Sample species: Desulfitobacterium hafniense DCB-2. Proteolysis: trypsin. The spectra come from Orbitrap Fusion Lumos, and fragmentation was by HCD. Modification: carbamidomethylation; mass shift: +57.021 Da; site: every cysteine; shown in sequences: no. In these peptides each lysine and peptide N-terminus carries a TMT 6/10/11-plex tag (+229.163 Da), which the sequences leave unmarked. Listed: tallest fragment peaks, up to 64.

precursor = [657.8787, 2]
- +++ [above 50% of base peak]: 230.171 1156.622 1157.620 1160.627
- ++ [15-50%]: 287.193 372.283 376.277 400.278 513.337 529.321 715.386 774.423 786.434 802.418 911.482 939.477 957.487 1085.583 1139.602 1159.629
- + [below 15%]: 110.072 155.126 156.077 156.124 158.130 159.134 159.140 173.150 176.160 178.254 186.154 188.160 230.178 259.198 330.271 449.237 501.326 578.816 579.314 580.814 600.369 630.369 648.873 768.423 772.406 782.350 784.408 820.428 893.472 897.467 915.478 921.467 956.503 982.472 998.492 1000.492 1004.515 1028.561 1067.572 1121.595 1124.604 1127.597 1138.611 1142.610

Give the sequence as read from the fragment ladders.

A precursor at m/z 657.8787 with charge 2+ means a neutral mass of 1313.743 Da.

y ions in order from the C-terminus, measured from water plus a proton (19.018):
y1 376.277: +357.259 = K(+229.16)
y2 513.337: +137.060 = H
y3 600.369: +87.032 = S
y 786.434: +186.065 = a gap that may be W, or A + D, or E + G (this step gives no order)
y 915.478: +129.044 = E
y 1028.561: +113.083 = L/I
Between the last y ion and the whole peptide (MH+): 286.19 = G with the terminal +229.16

The b-ion series, read from the N-terminus, with a start of 1.007 (one proton):
b1 287.193: +286.186 = G with the terminal +229.16
b2 400.278: +113.085 = L/I
b3 529.321: +129.043 = E
b 715.386: +186.065 = a gap that may be W, or A + D, or E + G (this step gives no order)
b 802.418: +87.032 = S
b 939.477: +137.059 = H
The whole peptide (MH+ - H2O) lies 357.26 above the last b ion, matching K(+229.16)

What the steps support is GLE[186.065]SHK; they leave the rest open. Each L may be isoleucine.

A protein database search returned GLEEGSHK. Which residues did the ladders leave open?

186.065: EG, 186.064 by calculation
Whole peptide: calculated 1313.735 Da, measured 1313.743.

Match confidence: 99%
Fragment annotation:
110.07 imm(H)
230.17 intact tag
259.20 a1+
287.19 b1+
372.28 a2+
376.28 y1+
400.28 b2+
449.24 y6-H2O++
501.33 a3+
513.34 y2+
529.32 b3+
600.37 y3+
648.87 precursor-H2O++
715.39 b5+
768.42 y5-H2O+
774.42 a6+
784.41 b6-H2O+
786.43 y5+
802.42 b6+
897.47 y6-H2O+
911.48 a7+
915.48 y6+
921.47 b7-H2O+
939.48 b7+
1028.56 y7+